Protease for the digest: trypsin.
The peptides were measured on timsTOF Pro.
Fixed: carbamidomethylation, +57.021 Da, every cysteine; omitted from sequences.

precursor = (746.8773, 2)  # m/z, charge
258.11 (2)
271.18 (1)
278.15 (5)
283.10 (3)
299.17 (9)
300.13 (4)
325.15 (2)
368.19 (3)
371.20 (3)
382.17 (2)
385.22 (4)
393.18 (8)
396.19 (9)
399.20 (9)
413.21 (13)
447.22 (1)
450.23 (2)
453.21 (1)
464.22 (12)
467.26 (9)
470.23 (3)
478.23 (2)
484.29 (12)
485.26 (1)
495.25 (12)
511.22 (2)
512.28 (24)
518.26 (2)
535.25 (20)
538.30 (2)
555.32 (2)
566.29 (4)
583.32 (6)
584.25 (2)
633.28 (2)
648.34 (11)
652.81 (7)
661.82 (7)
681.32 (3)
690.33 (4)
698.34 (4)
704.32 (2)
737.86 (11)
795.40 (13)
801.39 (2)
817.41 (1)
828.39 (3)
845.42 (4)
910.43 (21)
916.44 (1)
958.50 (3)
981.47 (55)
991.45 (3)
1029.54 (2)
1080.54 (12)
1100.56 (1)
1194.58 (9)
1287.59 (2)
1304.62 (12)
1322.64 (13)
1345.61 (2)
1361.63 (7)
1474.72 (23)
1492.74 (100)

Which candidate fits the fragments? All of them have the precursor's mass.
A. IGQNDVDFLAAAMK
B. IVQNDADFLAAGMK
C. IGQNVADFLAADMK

The answer is IGQNVADFLAADMK, option C.

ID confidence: high, 99%
Ions assigned:
ion	m/z
a3	271.18
y2	278.15
b3	299.17
int GQN	300.13
a4	385.22
y3	393.18
b4-NH3	396.19
int GQNV	399.20
b4	413.21
int ADFL	447.22
y4	464.22
a5	484.29
b5-NH3	495.25
b5	512.28
y5	535.25
a6	555.32
b6-NH3	566.29
b6	583.32
y6	648.34
y12-H2O++	652.81
y12++	661.82
b7-NH3	681.32
y13++	690.33
b7	698.34
p-H2O++	737.86
y7	795.40
a8	817.41
b8-NH3	828.39
b8	845.42
y8	910.43
b9	958.50
y9	981.47
b10	1029.54
y10	1080.54
b11	1100.56
y11	1194.58
y12-H2O	1304.62
y12	1322.64
p	1492.74